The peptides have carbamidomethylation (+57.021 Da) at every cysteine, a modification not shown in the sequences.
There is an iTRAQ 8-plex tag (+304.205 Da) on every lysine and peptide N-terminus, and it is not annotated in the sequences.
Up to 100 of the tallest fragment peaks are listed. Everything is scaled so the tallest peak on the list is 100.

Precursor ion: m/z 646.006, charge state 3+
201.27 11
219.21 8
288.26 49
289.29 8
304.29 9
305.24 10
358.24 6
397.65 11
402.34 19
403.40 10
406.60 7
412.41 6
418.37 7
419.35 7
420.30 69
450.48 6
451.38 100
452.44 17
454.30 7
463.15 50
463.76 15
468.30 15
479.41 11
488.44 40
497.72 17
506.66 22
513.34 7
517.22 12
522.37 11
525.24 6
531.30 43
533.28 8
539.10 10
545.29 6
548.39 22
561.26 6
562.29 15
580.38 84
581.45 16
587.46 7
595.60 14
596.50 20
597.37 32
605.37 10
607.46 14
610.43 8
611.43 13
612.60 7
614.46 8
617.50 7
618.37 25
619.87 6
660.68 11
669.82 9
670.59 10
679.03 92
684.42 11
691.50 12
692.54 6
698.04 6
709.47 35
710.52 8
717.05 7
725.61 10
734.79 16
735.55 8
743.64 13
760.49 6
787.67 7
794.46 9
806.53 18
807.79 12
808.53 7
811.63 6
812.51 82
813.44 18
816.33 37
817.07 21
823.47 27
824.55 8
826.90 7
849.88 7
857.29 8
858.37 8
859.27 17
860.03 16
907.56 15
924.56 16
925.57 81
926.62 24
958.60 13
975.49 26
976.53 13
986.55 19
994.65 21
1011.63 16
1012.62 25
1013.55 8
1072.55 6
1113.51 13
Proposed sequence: YESQLSTNEEK (0.99)
Formula: C69[13C]14H134N20[15N]2O30
Calculated monoisotopic mass: 1935.0047 Da
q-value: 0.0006
Observed mass: 1934.996 Da
Fragment matches:
412.41: y(4)++
451.38: y(1)
452.44: y(1) 13C
463.15: y(5)++ or b(5)++
468.30: b(1)
506.66: y(6)++ or b(6)++
548.39: b(7)-H2O++
580.38: y(2)
581.45: y(2) 13C
597.37: b(2)
605.37: b(8)-H2O++
614.46: b(8)++
670.59: y(9)++
679.03: b(9)++
684.42: b(3)
709.47: y(3)
710.52: y(3) 13C
743.64: b(10)++
794.46: b(4)-H2O
812.51: b(4)
813.44: b(4) 13C
823.47: y(4)
824.55: y(4) 13C
907.56: b(5)-H2O or y(5)-NH3
924.56: y(5)
925.57: b(5)
926.62: b(5) 13C
1011.63: y(6)
1012.62: b(6)
1013.55: b(6) 13C

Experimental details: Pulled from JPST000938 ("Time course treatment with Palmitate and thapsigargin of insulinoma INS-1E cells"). The sample was prepared from Rattus rattus. Sample details: material: INS-1E insulinoma cells; strain: INS-1E. Proteolysis: trypsin. Fragmentation was carried out by CID, with LTQ Orbitrap Velos as the instrument. Fragment m/z values are accurate only to about 0.5.